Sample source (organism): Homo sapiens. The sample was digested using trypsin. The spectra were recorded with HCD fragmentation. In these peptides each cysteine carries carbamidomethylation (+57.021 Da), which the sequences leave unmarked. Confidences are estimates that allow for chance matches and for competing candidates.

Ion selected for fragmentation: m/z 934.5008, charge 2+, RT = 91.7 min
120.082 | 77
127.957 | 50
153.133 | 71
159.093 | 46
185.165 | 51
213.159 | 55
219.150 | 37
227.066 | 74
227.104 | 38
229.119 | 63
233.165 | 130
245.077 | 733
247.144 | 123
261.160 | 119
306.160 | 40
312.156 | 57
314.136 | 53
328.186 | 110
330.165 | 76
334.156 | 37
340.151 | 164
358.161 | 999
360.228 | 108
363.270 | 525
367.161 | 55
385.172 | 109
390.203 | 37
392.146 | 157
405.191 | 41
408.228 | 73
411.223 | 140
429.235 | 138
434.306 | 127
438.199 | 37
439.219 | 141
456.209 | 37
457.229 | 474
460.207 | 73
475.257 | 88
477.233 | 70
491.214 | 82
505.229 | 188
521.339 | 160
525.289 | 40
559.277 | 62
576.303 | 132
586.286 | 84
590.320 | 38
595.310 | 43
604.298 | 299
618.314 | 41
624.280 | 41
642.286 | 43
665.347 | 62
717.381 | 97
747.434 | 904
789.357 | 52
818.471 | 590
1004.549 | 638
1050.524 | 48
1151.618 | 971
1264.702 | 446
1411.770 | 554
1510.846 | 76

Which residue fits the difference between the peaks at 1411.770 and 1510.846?
The step is 99.076; valine (V) has residue mass 99.068 and matches it.

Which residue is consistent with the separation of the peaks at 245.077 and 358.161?
Observed difference: 113.084. Matching residue: leucine or isoleucine (L/I). Residue mass: 113.084.

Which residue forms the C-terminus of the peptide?
K = lysine.

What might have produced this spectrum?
{"EDLVFIFWAPESAPLK(+6)": 0.99}

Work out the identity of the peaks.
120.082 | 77 [imm F]
127.957 | 50 [unknown]
153.133 | 71 [y1]
159.093 | 46 [imm W]
185.165 | 51 [internal-LV-CO]
213.159 | 55 [internal-LV]
219.150 | 37 [internal-VF-CO]
227.066 | 74 [b2-H2O]
227.104 | 38 [internal-PE]
229.119 | 63 [internal-DL]
233.165 | 130 [internal-FI-CO]
245.077 | 733 [b2]
247.144 | 123 [internal-VF]
261.160 | 119 [internal-FI]
306.160 | 40 [internal-FW-CO]
312.156 | 57 [unknown]
314.136 | 53 [internal-PES]
328.186 | 110 [internal-DLV]
330.165 | 76 [a3]
334.156 | 37 [internal-FW]
340.151 | 164 [b3-H2O]
358.161 | 999 [b3]
360.228 | 108 [internal-LVF]
363.270 | 525 [y3]
367.161 | 55 [unknown]
385.172 | 109 [internal-APES]
390.203 | 37 [unknown]
392.146 | 157 [unknown]
405.191 | 41 [internal-FWA]
408.228 | 73 [internal-FIF]
411.223 | 140 [unknown]
429.235 | 138 [a4]
434.306 | 127 [y4]
438.199 | 37 [unknown]
439.219 | 141 [b4-H2O]
456.209 | 37 [unknown]
457.229 | 474 [b4]
460.207 | 73 [unknown]
475.257 | 88 [internal-DLVF]
477.233 | 70 [unknown]
491.214 | 82 [unknown]
505.229 | 188 [unknown]
521.339 | 160 [y5]
525.289 | 40 [unknown]
559.277 | 62 [unknown]
576.303 | 132 [a5]
586.286 | 84 [b5-H2O]
590.320 | 38 [unknown]
595.310 | 43 [internal-PESAPL]
604.298 | 299 [b5]
618.314 | 41 [unknown]
624.280 | 41 [unknown]
642.286 | 43 [unknown]
665.347 | 62 [unknown]
717.381 | 97 [b6]
747.434 | 904 [y7]
789.357 | 52 [unknown]
818.471 | 590 [y8]
1004.549 | 638 [y9]
1050.524 | 48 [b8]
1151.618 | 971 [y10]
1264.702 | 446 [y11]
1411.770 | 554 [y12]
1510.846 | 76 [y13]

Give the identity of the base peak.
What appears at m/z 358.161 is b3, namely the first 3 residues (EDL), charge 1+.

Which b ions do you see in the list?
b2, b3, b4, b5, b6 and b8.